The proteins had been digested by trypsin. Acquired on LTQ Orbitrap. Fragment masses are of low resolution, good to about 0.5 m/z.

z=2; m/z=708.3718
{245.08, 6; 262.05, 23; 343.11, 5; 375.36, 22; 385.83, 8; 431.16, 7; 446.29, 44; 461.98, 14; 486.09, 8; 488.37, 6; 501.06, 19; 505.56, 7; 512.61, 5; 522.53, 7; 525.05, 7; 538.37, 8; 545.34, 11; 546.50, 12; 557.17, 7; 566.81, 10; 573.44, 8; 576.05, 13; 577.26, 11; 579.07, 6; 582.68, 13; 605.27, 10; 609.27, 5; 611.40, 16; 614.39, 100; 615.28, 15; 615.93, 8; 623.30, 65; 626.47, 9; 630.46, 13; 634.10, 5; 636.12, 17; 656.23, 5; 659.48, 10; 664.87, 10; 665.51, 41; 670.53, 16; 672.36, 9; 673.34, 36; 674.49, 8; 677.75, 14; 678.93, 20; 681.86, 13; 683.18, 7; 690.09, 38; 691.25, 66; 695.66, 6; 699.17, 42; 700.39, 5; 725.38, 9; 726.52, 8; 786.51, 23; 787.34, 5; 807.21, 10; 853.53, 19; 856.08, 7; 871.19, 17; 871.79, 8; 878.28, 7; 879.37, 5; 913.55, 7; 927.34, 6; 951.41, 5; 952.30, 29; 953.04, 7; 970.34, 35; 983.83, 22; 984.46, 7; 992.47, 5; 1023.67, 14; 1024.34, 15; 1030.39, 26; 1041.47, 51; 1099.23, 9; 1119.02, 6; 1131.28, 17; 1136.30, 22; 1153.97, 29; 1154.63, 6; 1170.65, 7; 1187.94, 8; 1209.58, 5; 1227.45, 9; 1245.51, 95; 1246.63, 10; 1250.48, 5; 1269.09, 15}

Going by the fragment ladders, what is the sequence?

The precursor ion (m/z 708.3718, charge 2+) has a neutral mass of 1414.729 Da.

y series | from C-terminus | start H2O + H+ (19.018):
y2 262.05: +243.03 = possibly D + K/Q, or E + N, or G + W, or R + S (order not shown)
y3 375.36: +113.31 = L/I
y4 446.29: +70.93 = A
y5 545.34: +99.05 = V
y6 673.34: +128.00 = K/Q
y7 786.51: +113.17 = L/I
y9 1030.39: +243.88 = possibly D + E, or F + P, or L/I + M, or M(+15.99) + P (order not shown)
y10 1131.28: +100.89 = T
y? 1245.51: +114.23 = maybe N, or G + G
MH+ minus the last y ion: 170.23 = possibly A + V, or G + L/I (order not shown)

The b series goes from the N-terminus, and its starting value is a proton (1.007):
b? 501.06: +500.05 = a gap (residues unknown)
b? 871.19: +370.13 = a gap (residues unknown)
b? 970.34: +99.15 = V
b? 1041.47: +71.13 = A
b? 1154.63: +113.16 = L/I
MH+ minus water minus the last b ion: 243.10 = possibly D + K/Q, or E + N, or G + W, or R + S (order not shown)

Given the precursor mass, the b ion at 501.06 and the y ion at 1030.39 break bonds that are 114.71 apart: D
Given the precursor mass, the b ion at 501.06 and the y ion at 786.51 break bonds that are 129.17 apart: E

These singly charged ions give only part of the sequence: {170.23}{114.23}TDEL(K/Q)VAL{243.03}. L stands for leucine or isoleucine, which have the same mass.

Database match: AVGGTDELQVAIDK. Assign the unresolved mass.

170.23 Da is AV, whose residues add up to 170.106.
114.23 Da is GG, whose residues add up to 114.043.
243.03 Da is DK, whose residues add up to 243.122.
The whole peptide comes to 1414.730 Da, against 1414.729 measured.

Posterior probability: 99%
Fragment annotation: {"262.05": "y2", "375.36": "y3", "446.29": "y4", "545.34": "y5", "673.34": "y6", "786.51": "y7", "1030.39": "y9", "1131.28": "y10", "1245.51": "y12", "623.30": "y12 2+", "501.06": "b6", "871.19": "b9", "970.34": "b10", "1041.47": "b11", "1154.63": "b12", "245.08": "y2-NH3", "656.23": "y6-NH3", "1170.65": "y11-H2O", "1227.45": "y12-H2O", "614.39": "y12-H2O 2+", "725.38": "b8-H2O", "952.30": "b10-H2O", "1024.34": "b11-NH3", "699.17": "prec-H2O 2+", "674.49": "y6 13C", "787.34": "y7 13C", "1246.63": "y12 13C"}